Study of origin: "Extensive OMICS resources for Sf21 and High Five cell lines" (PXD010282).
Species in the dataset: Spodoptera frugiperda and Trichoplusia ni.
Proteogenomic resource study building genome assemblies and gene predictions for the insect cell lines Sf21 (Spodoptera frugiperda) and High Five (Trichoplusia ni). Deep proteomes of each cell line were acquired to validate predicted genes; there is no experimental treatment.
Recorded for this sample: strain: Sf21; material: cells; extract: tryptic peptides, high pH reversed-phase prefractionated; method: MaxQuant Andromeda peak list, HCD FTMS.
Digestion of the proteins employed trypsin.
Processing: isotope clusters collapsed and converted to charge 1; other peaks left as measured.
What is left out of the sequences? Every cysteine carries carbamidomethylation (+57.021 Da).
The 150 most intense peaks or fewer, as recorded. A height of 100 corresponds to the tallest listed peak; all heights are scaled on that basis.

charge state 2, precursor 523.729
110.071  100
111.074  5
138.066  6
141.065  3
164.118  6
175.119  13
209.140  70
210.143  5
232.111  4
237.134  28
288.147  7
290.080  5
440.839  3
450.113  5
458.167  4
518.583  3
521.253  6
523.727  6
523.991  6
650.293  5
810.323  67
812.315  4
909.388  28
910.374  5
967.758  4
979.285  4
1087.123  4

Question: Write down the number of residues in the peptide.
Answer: Peptide length = 8 residues.

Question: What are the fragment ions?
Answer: H immonium 110.071, H immonium iso1 111.074, y1 175.119, a2 209.140, a2 iso1 210.143, b2 237.134, internal-CE 290.080, internal-CEC 450.113, y4 521.253, precursor++ 523.727, y5 650.293, y6 810.323, y7 909.388

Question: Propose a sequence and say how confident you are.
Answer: HVCECVSR, 99%

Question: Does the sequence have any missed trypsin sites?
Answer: Missed cleavages: none.